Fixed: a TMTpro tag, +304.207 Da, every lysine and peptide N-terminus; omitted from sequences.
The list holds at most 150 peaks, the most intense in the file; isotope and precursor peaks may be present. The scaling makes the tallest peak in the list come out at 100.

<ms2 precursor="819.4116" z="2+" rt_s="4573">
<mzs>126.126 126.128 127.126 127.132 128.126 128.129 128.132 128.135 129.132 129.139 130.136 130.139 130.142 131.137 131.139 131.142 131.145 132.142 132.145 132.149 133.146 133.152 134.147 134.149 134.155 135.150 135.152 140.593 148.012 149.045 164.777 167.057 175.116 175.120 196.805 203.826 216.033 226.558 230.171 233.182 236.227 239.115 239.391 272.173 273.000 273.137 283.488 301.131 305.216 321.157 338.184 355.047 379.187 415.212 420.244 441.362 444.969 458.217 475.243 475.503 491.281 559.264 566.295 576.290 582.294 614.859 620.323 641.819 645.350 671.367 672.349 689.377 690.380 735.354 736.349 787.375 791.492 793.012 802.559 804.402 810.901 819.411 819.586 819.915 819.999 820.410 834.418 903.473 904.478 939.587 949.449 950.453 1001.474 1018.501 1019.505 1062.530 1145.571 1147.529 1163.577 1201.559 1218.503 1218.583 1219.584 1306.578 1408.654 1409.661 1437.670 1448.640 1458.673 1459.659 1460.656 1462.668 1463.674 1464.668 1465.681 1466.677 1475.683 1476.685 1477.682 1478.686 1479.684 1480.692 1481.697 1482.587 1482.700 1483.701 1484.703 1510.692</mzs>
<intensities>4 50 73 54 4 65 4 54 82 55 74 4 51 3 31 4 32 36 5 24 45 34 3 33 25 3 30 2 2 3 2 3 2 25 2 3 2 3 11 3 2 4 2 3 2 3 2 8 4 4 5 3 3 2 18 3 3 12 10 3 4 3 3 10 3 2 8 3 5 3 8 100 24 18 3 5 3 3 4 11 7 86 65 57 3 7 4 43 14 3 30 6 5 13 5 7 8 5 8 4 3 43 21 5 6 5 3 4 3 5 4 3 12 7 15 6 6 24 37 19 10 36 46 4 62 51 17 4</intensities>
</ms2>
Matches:
- DAEDVDLTHYR - 0.99
Modified residues: only the fixed ones
Monoisotopic mass: 1636.8018 Da
Precursor error: +4.2 ppm
Explained intensity: 73%
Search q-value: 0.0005
Protein match: Protein phosphatase 1 regulatory subunit 7 (Ppp1r7, Q3UM45)
Taxon: Mus musculus
Stretches of unproven order: none
Matched peaks:
| m/z | ion |
|---|---|
| 689.377 | y5 |
| 819.411 | precursor++ |
| 129.132 | reporter ion |
| 130.136 | reporter ion |
| 127.126 | reporter ion |
| 128.129 | reporter ion |
| 819.915 | precursor++ isotope |
| 129.139 | reporter ion |
| 127.132 | reporter ion |
| 128.135 | reporter ion |
| 130.142 | reporter ion |
| 126.128 | reporter ion |
| 133.146 | reporter ion |
| 903.473 | y7 |
| 1218.583 | y10 |
| 132.142 | reporter ion |
| 133.152 | reporter ion |
| 134.149 | reporter ion |
| 131.145 | reporter ion |
| 131.139 | reporter ion |
| 949.449 | b6 |
| 135.152 | reporter ion |
| 175.120 | y1 |
| 134.155 | reporter ion |
| 690.380 | y5 isotope |
| 132.149 | reporter ion |
| 1219.584 | y10 isotope |
| 420.244 | b1 |
| 735.354 | b4 |
| 904.478 | y7 isotope |
| 1018.501 | y8 |
| 458.217 | y3-NH3 |
| 804.402 | y6 |
| 475.243 | y3 |
| 576.290 | y4 |
| 620.323 | b3 |
| 1163.577 | b8 |
| 672.349 | y5-NH3 |
| 1145.571 | b8-H2O |
| 301.131 | internal HY |
| 1062.530 | b7 |
| 810.901 | precursor-NH3++ |
| 820.410 | precursor++ 2nd isotope |
| 950.453 | b6 isotope |
| 1019.505 | y8 isotope |
| 132.145 | reporter ion |
| 338.184 | y2 |
| 787.375 | y6-NH3 |
| 1001.474 | y8-NH3 |
| 239.115 | internal TH |
| 305.216 | cleaved tag |
| 321.157 | y2-NH3 |
| 131.142 | reporter ion |
| 130.139 | reporter ion |
| 128.132 | reporter ion |
| 834.418 | b5 |
| 126.126 | reporter ion |
| 1201.559 | y10-NH3 |
| 491.281 | b2 |
| 128.126 | reporter ion |
| 559.264 | y4-NH3 |
| 671.367 | y5-H2O |
| 273.137 | internal HY-CO |
| 131.137 | reporter ion |
| 135.150 | reporter ion |
| 641.819 | b9-H2O++ |
| 134.147 | reporter ion |

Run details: This one is from Mus musculus. The study examines how protein solubility changes in the mouse hippocampus during aging, profiling soluble and insoluble protein fractions. Samples from different ages and fractions were labelled with 18-plex TMT, pooled, and fractionated by basic pH reverse phase chromatography, so each run holds all conditions. Hippocampal tissue fractions run on short gels, in-gel trypsin digestion, TMT18-plex labelling, pooled, basic pH RP fractionation, nano C18 90 min gradient LC-MS/MS on Orbitrap Exploris 480, data-dependent HCD. Recorded for this sample: run type: fraction series; material: hippocampus; fraction: 15. The peptides come from proteins digested with trypsin. Instrument: Orbitrap Exploris 480, HCD.